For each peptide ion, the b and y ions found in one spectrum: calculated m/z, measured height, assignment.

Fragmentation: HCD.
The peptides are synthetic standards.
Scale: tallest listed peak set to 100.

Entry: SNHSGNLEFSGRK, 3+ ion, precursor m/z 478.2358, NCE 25
147.113 : 2 = y1
202.082 : 9 = b2
224.137 : 4 = y4++
297.672 : 29 = y5++
299.122 : 3 = b6++
339.141 : 8 = b3
355.664 : 9 = b7++
360.235 : 9 = y3
362.193 : 6 = y6++
418.735 : 5 = y7++
420.186 : 13 = b8++
426.173 : 4 = b4
447.267 : 44 = y4
475.756 : 1 = y8++
483.195 : 2 = b5
493.720 : 1 = b9++
504.267 : 7 = y9++
547.783 : 32 = y10++
594.336 : 100 = y5
597.238 : 30 = b6
616.313 : 34 = y11++
643.797 : 3 = b12++
710.322 : 33 = b7
723.378 : 23 = y6
839.364 : 24 = b8

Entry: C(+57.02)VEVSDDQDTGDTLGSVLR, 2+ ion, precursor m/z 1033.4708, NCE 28
175.119 : 10 = y1
260.106 : 50 = b2
288.203 : 10 = y2
387.271 : 6 = y3
389.149 : 100 = b3
474.303 : 4 = y4
488.217 : 32 = b4
531.325 : 34 = y5
575.249 : 10 = b5
644.409 : 12 = y6
690.276 : 4 = b6
745.457 : 18 = y7
789.866 : 4 = y15++
805.303 : 4 = b7
839.400 : 4 = y16++
860.484 : 8 = y8
903.921 : 8 = y17++
917.505 : 26 = y9
933.362 : 4 = b8
1018.553 : 26 = y10
1048.389 : 4 = b9
1133.580 : 24 = y11
1149.436 : 4 = b10
1261.638 : 14 = y12
1376.665 : 14 = y13
1491.692 : 12 = y14
1578.724 : 38 = y15
1677.793 : 8 = y16
1806.835 : 4 = y17

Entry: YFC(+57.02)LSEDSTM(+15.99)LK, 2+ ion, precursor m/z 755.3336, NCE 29
147.113 : 9 = y1
260.197 : 6 = y2
311.139 : 34 = b2
407.232 : 7 = y3
471.170 : 51 = b3
508.280 : 6 = y4
584.254 : 3 = b4
595.312 : 15 = y5
600.268 : 13 = y10++
673.802 : 3 = y11++
710.339 : 17 = y6
839.382 : 18 = y7
926.414 : 100 = y8
1039.498 : 47 = y9
1199.528 : 47 = y10
1346.597 : 5 = y11

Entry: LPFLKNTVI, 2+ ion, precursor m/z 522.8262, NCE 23
132.102 : 13 = y1
211.144 : 14 = b2
231.170 : 5 = y2
358.213 : 5 = b3
407.745 : 5 = b7++
417.758 : 6 = y7++
457.279 : 20 = b8++
466.284 : 100 = y8++
471.297 : 5 = b4
574.356 : 7 = y5
599.392 : 3 = b5
687.440 : 9 = y6
814.482 : 9 = b7
834.508 : 29 = y7
913.551 : 16 = b8
931.561 : 10 = y8

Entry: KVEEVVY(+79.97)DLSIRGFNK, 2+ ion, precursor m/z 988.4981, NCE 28
357.213 : 13 = b3
465.246 : 10 = y4
486.256 : 11 = b4
585.324 : 49 = b5
621.347 : 27 = y5
684.393 : 27 = b6
734.431 : 12 = y6
821.463 : 41 = y7
858.424 : 9 = b14++
874.916 : 55 = y14++
915.445 : 35 = b15++
924.451 : 100 = y15++
934.547 : 39 = y8
1042.449 : 41 = b8
1049.574 : 34 = y9
1292.604 : 55 = y10
1391.672 : 55 = y11
1490.740 : 26 = y12
1511.750 : 14 = b12
1619.783 : 13 = y13

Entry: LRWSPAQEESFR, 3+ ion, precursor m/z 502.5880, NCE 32
175.119 : 43 = y1
270.192 : 8 = b2
272.156 : 8 = b4++
320.682 : 27 = b5++
322.187 : 13 = y2
356.200 : 14 = b6++
409.219 : 44 = y3
420.230 : 5 = b7++
456.272 : 3 = b3
482.230 : 3 = y8++
484.751 : 3 = b8++
538.262 : 55 = y4
543.304 : 100 = b4
667.305 : 80 = y5
711.394 : 58 = b6
795.363 : 33 = y6
839.452 : 12 = b7
866.400 : 9 = y7
968.495 : 2 = b8

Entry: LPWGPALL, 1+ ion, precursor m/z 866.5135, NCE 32
211.144 : 44 = b2
245.186 : 27 = y2
397.223 : 46 = b3
413.276 : 44 = y4
454.245 : 63 = b4
470.297 : 46 = y5
622.335 : 100 = b6
656.377 : 19 = y6
735.419 : 55 = b7
753.429 : 100 = y7

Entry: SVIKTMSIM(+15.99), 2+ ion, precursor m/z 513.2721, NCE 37
166.053 : 100 = y1
187.108 : 20 = b2
279.137 : 11 = y2
300.192 : 4 = b3
366.169 : 4 = y3
428.287 : 2 = b4
497.210 : 2 = y4
529.334 : 4 = b5
598.258 : 2 = y5
660.375 : 2 = b6
726.352 : 10 = y6
747.407 : 4 = b7
839.437 : 12 = y7
860.491 : 1 = b8

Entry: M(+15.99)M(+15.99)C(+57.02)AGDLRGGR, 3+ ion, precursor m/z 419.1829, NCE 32
175.119 : 4 = y1
223.135 : 1 = y4++
279.677 : 100 = y5++
289.162 : 5 = y3
295.078 : 3 = b2
337.191 : 1 = y6++
365.701 : 10 = y7++
401.220 : 30 = y8++
455.109 : 1 = b3
481.235 : 32 = y9++
554.753 : 3 = y10++

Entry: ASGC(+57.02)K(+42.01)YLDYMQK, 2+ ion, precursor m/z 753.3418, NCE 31
147.113 : 24 = y1
159.076 : 11 = b2
275.171 : 31 = y2
376.129 : 10 = b4
406.212 : 51 = y3
546.234 : 11 = b5
565.781 : 9 = y8++
569.275 : 52 = y4
645.797 : 8 = y9++
684.302 : 64 = y5
709.297 : 6 = b6
797.386 : 65 = y6
937.408 : 4 = b8
960.450 : 100 = y7
1130.555 : 49 = y8
1290.586 : 2 = y9
1347.607 : 7 = y10

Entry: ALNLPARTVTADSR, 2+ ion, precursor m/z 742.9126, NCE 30
175.119 : 4 = y1
185.128 : 2 = b2
262.151 : 100 = y2
299.171 : 11 = b3
412.255 : 2 = b4
537.289 : 2 = y10++
593.831 : 2 = y11++
749.379 : 2 = y7
1108.647 : 1 = b11
1223.674 : 66 = b12
1310.706 : 2 = b13

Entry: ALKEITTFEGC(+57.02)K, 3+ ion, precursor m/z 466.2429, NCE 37
147.113 : 39 = y1
185.128 : 19 = b2
307.143 : 41 = y2
313.223 : 8 = b3
364.165 : 100 = y3
442.266 : 41 = b4
493.208 : 79 = y4
555.350 : 16 = b5
640.276 : 63 = y5
656.398 : 3 = b6
741.324 : 30 = y6
842.371 : 5 = y7

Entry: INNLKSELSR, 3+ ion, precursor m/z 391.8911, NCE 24
175.119 : 2 = y1
228.134 : 7 = b2
262.151 : 4 = y2
342.177 : 6 = b3
360.206 : 6 = y6++
375.235 : 7 = y3
416.748 : 5 = y7++
473.769 : 40 = y8++
504.278 : 5 = y4
530.791 : 100 = y9++
591.310 : 25 = y5
719.405 : 14 = y6
832.489 : 4 = y7